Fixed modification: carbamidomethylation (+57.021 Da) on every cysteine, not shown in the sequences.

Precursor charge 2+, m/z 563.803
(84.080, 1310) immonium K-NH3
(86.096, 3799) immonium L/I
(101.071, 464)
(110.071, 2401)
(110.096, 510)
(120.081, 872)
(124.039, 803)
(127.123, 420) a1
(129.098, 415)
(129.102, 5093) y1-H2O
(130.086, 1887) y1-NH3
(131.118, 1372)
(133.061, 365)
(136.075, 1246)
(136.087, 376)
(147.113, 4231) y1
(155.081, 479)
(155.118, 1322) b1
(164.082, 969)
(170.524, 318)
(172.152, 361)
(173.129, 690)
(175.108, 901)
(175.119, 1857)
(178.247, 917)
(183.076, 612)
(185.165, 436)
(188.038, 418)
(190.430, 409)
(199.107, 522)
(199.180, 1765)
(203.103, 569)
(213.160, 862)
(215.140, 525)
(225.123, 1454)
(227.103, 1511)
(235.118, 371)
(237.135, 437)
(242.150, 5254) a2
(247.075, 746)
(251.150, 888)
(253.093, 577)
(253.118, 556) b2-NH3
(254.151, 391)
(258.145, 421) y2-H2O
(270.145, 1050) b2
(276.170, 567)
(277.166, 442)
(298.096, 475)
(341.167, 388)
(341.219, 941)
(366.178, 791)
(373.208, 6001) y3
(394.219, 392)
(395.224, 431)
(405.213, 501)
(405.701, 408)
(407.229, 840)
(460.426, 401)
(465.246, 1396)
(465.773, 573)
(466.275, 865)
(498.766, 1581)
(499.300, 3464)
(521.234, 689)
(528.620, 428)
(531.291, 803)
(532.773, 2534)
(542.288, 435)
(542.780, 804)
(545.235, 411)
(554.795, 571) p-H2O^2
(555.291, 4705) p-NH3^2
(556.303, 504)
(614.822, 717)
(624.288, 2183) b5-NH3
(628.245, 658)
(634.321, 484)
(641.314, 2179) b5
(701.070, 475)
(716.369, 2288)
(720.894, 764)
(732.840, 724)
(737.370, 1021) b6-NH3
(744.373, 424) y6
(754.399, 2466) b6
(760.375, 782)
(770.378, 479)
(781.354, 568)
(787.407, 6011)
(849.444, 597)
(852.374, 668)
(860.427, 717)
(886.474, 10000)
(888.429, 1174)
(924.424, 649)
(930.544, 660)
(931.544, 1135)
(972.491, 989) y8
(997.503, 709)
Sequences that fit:
* [Delta:H(2)C(2)]-KDIEEIPEK, very likely, 85%
* none of these, long shot, 15%
Theoretical neutral mass: 1125.5918 Da
Matched intensity: 37%
Bonds covered: 6 of 8
Protein: Lon protease (lon, A0A2M8TTH5)
Measured neutral mass: 1125.591 Da
Residues whose order the peaks leave open: P7-E8

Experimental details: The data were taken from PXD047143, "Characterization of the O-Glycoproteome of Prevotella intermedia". Source species: Prevotella intermedia ATCC 25611 = DSM 20706. Recorded for this sample: strain: ATCC 25611. enzyme=trypsin. Instrument: Orbitrap Fusion Lumos; fragmentation: HCD.